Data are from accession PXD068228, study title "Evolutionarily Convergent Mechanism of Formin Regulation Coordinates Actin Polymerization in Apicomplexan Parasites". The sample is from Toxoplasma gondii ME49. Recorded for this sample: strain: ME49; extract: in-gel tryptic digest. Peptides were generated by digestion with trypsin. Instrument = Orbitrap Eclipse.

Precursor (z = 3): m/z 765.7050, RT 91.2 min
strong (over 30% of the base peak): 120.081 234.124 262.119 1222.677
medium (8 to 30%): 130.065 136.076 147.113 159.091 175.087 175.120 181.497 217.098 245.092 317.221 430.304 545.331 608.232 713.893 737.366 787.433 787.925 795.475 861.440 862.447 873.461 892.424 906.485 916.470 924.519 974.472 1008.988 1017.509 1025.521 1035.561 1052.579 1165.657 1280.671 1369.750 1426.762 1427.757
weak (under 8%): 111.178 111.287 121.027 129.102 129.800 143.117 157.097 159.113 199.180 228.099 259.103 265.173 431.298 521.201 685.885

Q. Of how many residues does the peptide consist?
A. Residues: 21.

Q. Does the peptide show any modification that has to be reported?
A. No modification to report.

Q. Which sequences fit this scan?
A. NFSDSGNFGFGIQEHIDLGIK - 99%

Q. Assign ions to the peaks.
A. 234.12 -> a2+, 120.08 -> Imm-F, 262.12 -> b2+, 1222.68 -> y11+, 1427.76 -> y13+ isotope, 1426.76 -> y13+, 430.30 -> y4+, 1017.51 -> y19++, 795.48 -> y7+, 1052.58 -> y9+, 245.09 -> b2-NH3+, 545.33 -> y5+, 924.52 -> y8+, 916.47 -> y17++, 1369.75 -> y12+, 713.89 -> y13++, 1008.99 -> y19-NH3++, 1165.66 -> y10+, 317.22 -> y3+, 147.11 -> y1+, 787.43 -> y14++, 1035.56 -> y9-NH3+, 608.23 -> b6+, 259.10 -> internal-SGN, 129.10 -> y1-H2O+, 159.11 -> y3++

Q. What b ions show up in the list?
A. b2 and b6.

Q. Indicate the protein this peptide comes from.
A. Ribosomal protein RPL11 (RPL11, A0A125YTH5), residues 96 to 116.

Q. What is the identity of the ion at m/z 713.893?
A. The ion y13++ accounts for m/z 713.893: the last 13 residues (GFGIQEHIDLGIK), charge 2+.